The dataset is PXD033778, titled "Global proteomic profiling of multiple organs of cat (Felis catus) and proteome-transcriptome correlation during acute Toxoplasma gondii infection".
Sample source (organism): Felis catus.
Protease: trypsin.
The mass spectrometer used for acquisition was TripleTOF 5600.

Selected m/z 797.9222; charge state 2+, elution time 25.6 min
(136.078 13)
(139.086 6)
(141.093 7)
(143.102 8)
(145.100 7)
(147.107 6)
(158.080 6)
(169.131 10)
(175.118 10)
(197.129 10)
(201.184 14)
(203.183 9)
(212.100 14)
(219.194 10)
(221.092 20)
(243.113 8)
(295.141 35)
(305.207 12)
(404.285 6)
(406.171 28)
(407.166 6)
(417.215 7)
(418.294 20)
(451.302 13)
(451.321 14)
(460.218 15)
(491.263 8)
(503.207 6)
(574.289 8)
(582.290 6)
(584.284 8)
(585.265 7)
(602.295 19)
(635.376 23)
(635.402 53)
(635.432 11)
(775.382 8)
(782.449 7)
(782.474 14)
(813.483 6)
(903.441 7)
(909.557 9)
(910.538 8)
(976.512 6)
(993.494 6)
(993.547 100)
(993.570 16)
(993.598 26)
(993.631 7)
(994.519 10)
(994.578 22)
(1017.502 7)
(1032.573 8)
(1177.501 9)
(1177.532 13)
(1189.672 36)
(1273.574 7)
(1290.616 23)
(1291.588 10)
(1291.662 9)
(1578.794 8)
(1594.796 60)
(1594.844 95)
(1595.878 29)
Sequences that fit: {"(+304.21)-IC(+57.02)NQVLVC(+57.02)ER": "90%"}
Modified residues: an iTRAQ 8-plex tag on the N-terminus, carbamidomethylation on C2 and carbamidomethylation on C8
Intensity explained: 8%
Bonds covered: 5 of 9
Order taken from the database: N3-L6, V7-C8
Peak annotations: y1 175.12, y8 1017.50, y9 1177.53, b1 418.29, b6 1032.57, b8 1291.66, cleaved tag 305.21